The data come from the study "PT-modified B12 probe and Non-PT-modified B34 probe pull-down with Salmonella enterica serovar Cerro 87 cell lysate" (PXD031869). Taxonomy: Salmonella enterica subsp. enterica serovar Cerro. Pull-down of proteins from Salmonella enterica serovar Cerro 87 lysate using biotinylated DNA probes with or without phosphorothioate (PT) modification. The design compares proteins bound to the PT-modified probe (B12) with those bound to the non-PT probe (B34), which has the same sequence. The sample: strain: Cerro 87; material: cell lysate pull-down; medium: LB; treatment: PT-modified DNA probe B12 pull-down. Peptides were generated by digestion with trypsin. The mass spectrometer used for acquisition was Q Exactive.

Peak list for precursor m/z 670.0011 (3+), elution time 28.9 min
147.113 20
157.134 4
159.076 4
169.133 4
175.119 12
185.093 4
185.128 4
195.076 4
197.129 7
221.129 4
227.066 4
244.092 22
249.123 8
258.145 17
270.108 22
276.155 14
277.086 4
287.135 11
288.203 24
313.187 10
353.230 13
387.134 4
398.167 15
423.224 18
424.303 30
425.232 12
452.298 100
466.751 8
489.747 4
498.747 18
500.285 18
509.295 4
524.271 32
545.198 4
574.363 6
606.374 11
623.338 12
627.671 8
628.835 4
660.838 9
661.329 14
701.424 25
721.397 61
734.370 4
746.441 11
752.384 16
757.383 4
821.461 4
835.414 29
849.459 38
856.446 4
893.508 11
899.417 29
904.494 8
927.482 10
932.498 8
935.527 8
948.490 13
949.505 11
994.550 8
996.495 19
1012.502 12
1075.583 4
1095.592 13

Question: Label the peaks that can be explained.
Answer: 147.113 (y1 +K); 276.155 (y2 +E); 423.224 (y3 +F); 524.271 (y4 +T); 623.338 (y5 +V); 752.384 (y6 +E); 899.417 (y7 +M(ox)); 1012.502 (y8 +I); 353.230 (b3 +RPV); 452.298 (b4 +V); 606.374 (b6 +PG); 721.397 (b7 +D); 849.459 (b8 +Q); 425.232 (b8++); 996.495 (b9 +M(ox)); 498.747 (b9++); 258.145 (y2-H2O); 734.370 (y6-H2O); 835.414 (y7-CH4SO); 932.498 (b9-CH4SO); 489.747 (b9-H2O++); 424.303 (a4); 821.461 (a8); 169.133 (internal-PV-CO); 197.129 (internal-PV); 221.129 (internal-TF-CO); 244.092 (internal-DQ); 249.123 (internal-TF); 270.108 (internal-PGD); 277.086 (internal-M(ox)E); 398.167 (internal-PGDQ)

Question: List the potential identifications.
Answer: RPVVPGDQM(ox)IM(ox)EVTFEK
Assignment confidence: very strong